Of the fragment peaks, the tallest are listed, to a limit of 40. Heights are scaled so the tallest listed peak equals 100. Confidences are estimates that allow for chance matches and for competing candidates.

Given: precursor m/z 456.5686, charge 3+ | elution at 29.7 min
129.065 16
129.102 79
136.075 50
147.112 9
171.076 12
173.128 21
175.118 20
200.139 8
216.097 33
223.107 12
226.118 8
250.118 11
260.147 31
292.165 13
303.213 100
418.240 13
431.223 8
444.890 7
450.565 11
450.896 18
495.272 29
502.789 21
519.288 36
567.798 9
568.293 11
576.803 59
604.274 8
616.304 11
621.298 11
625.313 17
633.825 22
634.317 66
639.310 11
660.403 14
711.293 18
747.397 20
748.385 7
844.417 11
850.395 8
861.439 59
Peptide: TNYKNLDTDKR
Match probability: 99%
Chemical formula: C57H94N18O21
Monoisotopic mass: 1366.6841 Da
Share of listed intensity explained: 72%
Cleavages seen: 10 of 10
Peak identities:
| m/z | ion |
|---|---|
| 136.075 | imm(Y) |
| 175.118 | y1 |
| 216.097 | b2 |
| 260.147 | y4^2+ |
| 292.165 | internal-YK |
| 303.213 | y2 |
| 418.240 | y3 |
| 431.223 | y7^2+ |
| 450.565 | p-H2O^3+ |
| 450.896 | p-NH3^3+ |
| 495.272 | y8^2+ |
| 519.288 | y4 |
| 567.798 | y9-H2O^2+ |
| 568.293 | y9-NH3^2+ |
| 576.803 | y9^2+ |
| 604.274 | b5-NH3 |
| 616.304 | y5-H2O |
| 621.298 | b5 |
| 625.313 | y10-NH3^2+ |
| 633.825 | y10^2+ |
| 634.317 | y5 |
| 747.397 | y6 |
| 844.417 | y7-NH3 |
| 861.439 | y7 |

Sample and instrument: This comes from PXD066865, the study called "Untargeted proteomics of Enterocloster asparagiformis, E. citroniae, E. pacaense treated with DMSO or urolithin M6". Anaerobic cultures treated 4 h with 50 µM urolithin M6 or DMSO; cells pelleted, PBS-washed, sonicated in Tris/NaCl lysis buffer with protease inhibitors; soluble proteins analysed by untargeted LC-MS/MS on an Orbitrap Fusion. Experimental condition: material: cell lysate; treatment: vehicle (DMSO); time: 4 h. Proteolytic enzyme: trypsin. Tandem mass spectra were obtained on Orbitrap Fusion.